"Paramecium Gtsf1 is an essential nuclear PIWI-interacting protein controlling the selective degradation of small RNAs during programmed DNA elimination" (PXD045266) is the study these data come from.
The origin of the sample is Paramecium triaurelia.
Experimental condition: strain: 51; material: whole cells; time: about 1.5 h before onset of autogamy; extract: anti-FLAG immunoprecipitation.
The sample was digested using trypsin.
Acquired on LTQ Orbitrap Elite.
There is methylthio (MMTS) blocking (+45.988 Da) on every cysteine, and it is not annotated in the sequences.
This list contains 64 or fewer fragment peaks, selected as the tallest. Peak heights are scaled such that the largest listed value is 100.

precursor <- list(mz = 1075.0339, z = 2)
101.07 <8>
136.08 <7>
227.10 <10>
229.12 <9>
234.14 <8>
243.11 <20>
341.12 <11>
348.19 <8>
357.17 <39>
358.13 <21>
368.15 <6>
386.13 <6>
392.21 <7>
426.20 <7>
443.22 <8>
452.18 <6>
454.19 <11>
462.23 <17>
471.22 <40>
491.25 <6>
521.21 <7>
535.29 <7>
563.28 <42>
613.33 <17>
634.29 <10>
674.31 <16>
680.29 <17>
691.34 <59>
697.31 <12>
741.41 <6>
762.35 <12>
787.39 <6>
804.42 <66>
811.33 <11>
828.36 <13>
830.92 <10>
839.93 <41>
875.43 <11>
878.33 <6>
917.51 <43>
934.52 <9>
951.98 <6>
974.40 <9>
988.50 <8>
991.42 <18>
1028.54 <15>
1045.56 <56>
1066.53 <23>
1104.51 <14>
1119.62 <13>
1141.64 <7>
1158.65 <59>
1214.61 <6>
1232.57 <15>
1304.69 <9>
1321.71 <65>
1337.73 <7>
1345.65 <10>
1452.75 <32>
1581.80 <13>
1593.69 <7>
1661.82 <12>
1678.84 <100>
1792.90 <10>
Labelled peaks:
Q immonium 101.07
Y immonium 136.08
internal PE 227.10
b2 229.12
internal QN 243.11
y3 348.19
a4 443.22
b4-NH3 454.19
y4 462.23
b4 471.22
internal PEMY 521.21
y5 563.28
y6-NH3 674.31
b6-NH3 680.29
y6 691.34
b6 697.31
internal PEMYLQ 762.35
y7-NH3 787.39
y7 804.42
b7-NH3 811.33
b7 828.36
y14-H2O 2+ 830.92
y14 2+ 839.93
y8 917.51
y16-H2O 2+ 951.98
b8-NH3 974.40
b8 991.42
y9-NH3 1028.54
y9 1045.56
b9 1104.51
y10 1158.65
b10 1232.57
y11-NH3 1304.69
y11 1321.71
b11 1345.65
y12 1452.75
y13 1581.80
y14-NH3 1661.82
y14 1678.84
y15 1792.90
Shortlist: {"IDQNPEMYLQIIQTNNSK": 0.99}
PTMs: none; Elemental formula: C92H149N25O32S; Theoretical neutral mass: 2148.0521 Da; Intensity explained: 79%; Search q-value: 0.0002; Protein: RING-type domain-containing protein (POCTA_138.1.T0450251, A0A8S1UQU0); Observed mass: 2148.053 Da